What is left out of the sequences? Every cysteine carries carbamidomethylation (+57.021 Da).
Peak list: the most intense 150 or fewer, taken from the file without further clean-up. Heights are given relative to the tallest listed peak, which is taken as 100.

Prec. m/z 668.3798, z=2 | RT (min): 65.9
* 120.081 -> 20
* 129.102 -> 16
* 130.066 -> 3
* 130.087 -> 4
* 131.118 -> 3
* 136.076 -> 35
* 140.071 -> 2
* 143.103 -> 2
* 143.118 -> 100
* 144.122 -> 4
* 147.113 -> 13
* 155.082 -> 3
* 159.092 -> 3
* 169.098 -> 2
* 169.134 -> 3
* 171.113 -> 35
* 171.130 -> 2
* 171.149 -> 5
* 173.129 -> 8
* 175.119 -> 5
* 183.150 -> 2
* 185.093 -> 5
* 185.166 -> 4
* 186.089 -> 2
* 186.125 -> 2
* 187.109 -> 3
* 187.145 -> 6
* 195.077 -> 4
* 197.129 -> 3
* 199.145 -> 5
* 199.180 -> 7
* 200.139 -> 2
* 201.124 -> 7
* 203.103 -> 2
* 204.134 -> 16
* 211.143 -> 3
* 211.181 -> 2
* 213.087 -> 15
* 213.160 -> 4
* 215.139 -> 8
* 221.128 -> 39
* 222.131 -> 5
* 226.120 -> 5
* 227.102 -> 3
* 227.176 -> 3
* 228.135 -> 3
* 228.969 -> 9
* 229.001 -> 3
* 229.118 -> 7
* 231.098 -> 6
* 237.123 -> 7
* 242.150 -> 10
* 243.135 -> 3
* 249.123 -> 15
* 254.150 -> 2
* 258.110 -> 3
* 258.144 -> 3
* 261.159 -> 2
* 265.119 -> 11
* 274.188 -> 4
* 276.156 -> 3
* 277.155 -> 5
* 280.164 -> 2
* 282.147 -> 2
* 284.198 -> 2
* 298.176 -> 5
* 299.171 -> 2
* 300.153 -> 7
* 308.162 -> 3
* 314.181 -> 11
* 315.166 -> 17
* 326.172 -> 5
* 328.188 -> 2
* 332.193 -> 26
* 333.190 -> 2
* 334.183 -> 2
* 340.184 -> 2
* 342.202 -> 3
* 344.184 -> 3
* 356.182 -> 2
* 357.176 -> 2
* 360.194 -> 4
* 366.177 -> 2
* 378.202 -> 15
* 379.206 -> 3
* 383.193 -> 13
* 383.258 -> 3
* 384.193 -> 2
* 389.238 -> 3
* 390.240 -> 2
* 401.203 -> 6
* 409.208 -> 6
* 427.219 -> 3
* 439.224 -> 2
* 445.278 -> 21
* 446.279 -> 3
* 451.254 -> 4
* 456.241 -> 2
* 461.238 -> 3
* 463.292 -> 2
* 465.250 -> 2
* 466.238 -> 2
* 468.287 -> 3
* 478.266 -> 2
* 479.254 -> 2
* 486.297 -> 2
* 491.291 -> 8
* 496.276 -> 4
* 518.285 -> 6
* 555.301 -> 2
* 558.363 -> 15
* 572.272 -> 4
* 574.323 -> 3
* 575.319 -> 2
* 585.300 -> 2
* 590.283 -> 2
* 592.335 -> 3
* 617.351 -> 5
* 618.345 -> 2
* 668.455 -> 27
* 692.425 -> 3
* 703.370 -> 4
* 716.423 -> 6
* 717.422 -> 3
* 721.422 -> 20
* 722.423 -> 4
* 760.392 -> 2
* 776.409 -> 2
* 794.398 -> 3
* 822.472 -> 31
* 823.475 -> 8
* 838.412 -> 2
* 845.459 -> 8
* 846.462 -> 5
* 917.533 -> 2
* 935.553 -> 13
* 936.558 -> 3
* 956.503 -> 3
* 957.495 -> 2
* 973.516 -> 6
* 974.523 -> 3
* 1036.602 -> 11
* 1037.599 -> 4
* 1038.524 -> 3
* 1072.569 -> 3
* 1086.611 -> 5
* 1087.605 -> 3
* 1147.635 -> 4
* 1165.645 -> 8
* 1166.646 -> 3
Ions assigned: 147.113 [y1 +K] | 204.134 [y2 +G] | 332.193 [y3 +Q] | 445.278 [y4 +I] | 558.363 [y5 +L] | 721.422 [y6 +Y] | 822.472 [y7 +T] | 935.553 [y8 +L] | 468.287 [y8++] | 1036.602 [y9 +T] | 1165.645 [y10 +E] | 171.113 [b2 +GI] | 300.153 [b3 +E] | 401.203 [b4 +T] | 129.102 [y1-H2O] | 130.087 [y1-NH3] | 186.125 [y2-H2O] | 187.109 [y2-NH3] | 314.181 [y3-H2O] | 315.166 [y3-NH3] | 1147.635 [y10-H2O] | 574.323 [y10-H2O++] | 282.147 [b3-H2O] | 383.193 [b4-H2O] | 496.276 [b5-H2O] | 760.392 [b7-H2O] | 143.118 [a2] | 186.089 [internal-QG] | 187.145 [internal-TL-CO] | 197.129 [internal-TL-H2O] | 199.180 [internal-LI-CO] | 203.103 [internal-ET-CO] | 213.087 [internal-ET-H2O] | 215.139 [internal-TL] | 227.176 [internal-LI] | 231.098 [internal-ET] | 237.123 [internal-TY-CO] | 242.150 [internal-IQ] | 243.135 [internal-IE] | 265.119 [internal-TY] | 277.155 [internal-YL] | 299.171 [internal-IQG] | 326.172 [internal-IET-H2O] | 344.184 [internal-IET] | 360.194 [internal-LTY-H2O] | 378.202 [internal-LTY] | 390.240 [internal-YLI] | 136.076 [imm(Y)] | 144.122 [a2 isotope] | 379.206 [internal-LTY isotope] | 384.193 [b4-H2O isotope] | 446.279 [y4 isotope] | 722.423 [y6 isotope] | 823.475 [y7 isotope] | 936.558 [y8 isotope] | 1037.599 [y9 isotope] | 1166.646 [y10 isotope]
Top candidate: GIETLTYLIQGK, probability 99%
Chemical formula: C61H102N14O19 | Error: +0.4 ppm | Cleavages seen: 10 of 11 | Measured neutral mass: 1334.745 Da
Likely co-fragmented peptide: TFLQEVVELEK (2+, m/z 667.86): 249.123 [b2] | 276.156 [y2] | 389.238 [y3] | 518.285 [y4] | 617.351 [y5] | 716.423 [y6] | 845.459 [y7] | 973.516 [y8] | 1086.611 [y9]

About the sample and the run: Sample conditions: organism: Metallosphaera javensis; material: whole cells; treatment: none (host monoculture). For digestion, trypsin was used. Recorded with HCD fragmentation (instrument: Orbitrap Exploris 480).